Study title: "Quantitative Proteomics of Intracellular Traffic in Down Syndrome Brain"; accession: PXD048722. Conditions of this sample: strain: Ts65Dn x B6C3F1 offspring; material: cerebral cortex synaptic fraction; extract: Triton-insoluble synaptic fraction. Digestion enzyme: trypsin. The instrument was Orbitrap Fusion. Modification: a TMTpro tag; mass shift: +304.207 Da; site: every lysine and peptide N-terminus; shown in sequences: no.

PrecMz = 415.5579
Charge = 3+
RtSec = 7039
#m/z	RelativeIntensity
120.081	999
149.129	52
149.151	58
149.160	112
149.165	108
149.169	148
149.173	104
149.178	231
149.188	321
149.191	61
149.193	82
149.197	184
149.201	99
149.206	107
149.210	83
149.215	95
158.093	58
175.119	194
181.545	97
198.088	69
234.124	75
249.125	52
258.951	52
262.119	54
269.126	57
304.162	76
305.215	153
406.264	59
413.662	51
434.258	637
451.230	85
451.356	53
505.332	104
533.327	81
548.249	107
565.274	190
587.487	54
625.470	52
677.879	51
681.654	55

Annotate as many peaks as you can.
mz,ion
175.119,y1+
304.162,y2+
451.230,y3+
565.274,y4+
434.258,b1+
533.327,b2+
158.093,y1-NH3+
548.249,y4-NH3+
406.264,a1+
505.332,a2+
234.124,int FN-CO
262.119,int FN
120.081,immonium F
305.215,whole tag

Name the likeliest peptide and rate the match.
EVFNFER
Posterior probability: 0.99

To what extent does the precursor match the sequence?
The m/z calculates to 415.5580, so the error is -0.2 ppm.